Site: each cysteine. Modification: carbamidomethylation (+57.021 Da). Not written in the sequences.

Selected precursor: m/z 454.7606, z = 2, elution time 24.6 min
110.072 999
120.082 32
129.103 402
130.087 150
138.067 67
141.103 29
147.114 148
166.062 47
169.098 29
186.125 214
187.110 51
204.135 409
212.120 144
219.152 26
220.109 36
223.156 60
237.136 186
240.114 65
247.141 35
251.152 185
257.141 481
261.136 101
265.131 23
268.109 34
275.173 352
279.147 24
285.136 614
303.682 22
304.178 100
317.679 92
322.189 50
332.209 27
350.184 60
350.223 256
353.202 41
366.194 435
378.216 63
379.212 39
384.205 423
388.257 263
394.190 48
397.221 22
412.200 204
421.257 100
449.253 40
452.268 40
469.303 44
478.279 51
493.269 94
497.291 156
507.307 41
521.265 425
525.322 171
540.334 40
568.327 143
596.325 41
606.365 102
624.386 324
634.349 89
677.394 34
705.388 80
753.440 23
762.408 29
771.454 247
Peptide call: HFVHLAGK (confident, 99%)
Molecular formula: C43H65N13O9
Theoretical neutral mass: 907.5028 Da
Mass error: +4.2 ppm
Cleavages seen: 7 of 7
Protein match: Glucocorticoid modulatory element-binding protein 1 (GMEB1, Q9Y692)
Protein positions: 132-139
Order not fixed by the main ion series: none
Identified fragments:
110.072,Imm-H
285.136,b2
257.141,a2
366.194,b3-18
521.265,b4
384.205,b3
204.135,y2
129.103,y1-18
275.173,y3
624.386,y6
388.257,y4
350.223,int(VHL)
771.454,y7
186.125,y2-18
237.136,int(VH)
251.152,int(HL)
525.322,y5
497.291,int(FVHL)
130.087,y1-17
147.114,y1
261.136,b4^2+
421.257,int(VHLA)
493.269,a4
317.679,b5^2+
634.349,b5
705.388,b6
223.156,int(HL-28)
187.110,y2-17
322.189,int(HLA)
379.212,int(HLAG)
677.394,a6
120.082,Imm-F
762.408,b7

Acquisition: In terms of species, the sample is from Homo sapiens. The enzyme used for digestion was trypsin. Fragment ions were generated by HCD.